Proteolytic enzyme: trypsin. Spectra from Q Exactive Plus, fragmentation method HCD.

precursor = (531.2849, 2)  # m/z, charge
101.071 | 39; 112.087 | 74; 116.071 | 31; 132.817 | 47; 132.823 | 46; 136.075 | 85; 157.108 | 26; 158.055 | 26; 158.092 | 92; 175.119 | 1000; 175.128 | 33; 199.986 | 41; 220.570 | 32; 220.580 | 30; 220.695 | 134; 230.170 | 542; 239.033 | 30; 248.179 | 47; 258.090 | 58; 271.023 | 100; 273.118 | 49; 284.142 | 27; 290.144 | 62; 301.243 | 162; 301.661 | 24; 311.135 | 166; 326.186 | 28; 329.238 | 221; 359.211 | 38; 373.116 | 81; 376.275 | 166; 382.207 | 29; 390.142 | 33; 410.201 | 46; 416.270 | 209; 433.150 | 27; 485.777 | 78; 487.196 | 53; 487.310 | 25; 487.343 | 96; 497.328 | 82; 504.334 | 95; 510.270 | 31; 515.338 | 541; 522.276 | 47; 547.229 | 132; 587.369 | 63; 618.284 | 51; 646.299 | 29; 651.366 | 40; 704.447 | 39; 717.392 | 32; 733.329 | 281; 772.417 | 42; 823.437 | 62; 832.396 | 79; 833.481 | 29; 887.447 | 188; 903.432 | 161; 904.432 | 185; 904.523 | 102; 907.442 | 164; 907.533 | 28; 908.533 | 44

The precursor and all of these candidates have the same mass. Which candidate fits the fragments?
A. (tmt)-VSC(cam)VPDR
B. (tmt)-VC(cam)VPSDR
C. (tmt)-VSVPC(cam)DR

(tmt)-VSVPC(cam)DR (C). Matched b and y ions: 8 for A, 6 for B and 10 for C.

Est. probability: 0.98
Interpreted peaks:
| m/z | ion |
|---|---|
| 112.087 | imm. R-NH3 |
| 157.108 | y1-H2O |
| 158.092 | y1-NH3 |
| 175.119 | y1 |
| 230.170 | tag ion |
| 258.090 | internal PC(cam) |
| 273.118 | y2-NH3 |
| 290.144 | y2 |
| 301.243 | a1 |
| 329.238 | b1 |
| 373.116 | internal PC(cam)D |
| 416.270 | b2 |
| 433.150 | y3-NH3 |
| 487.343 | a3 |
| 497.328 | b3-H2O |
| 515.338 | b3 |
| 522.276 | precursor-H2O^2+ |
| 547.229 | y4 |
| 646.299 | y5 |
| 733.329 | y6 |
| 772.417 | b5 |
| 887.447 | b6 |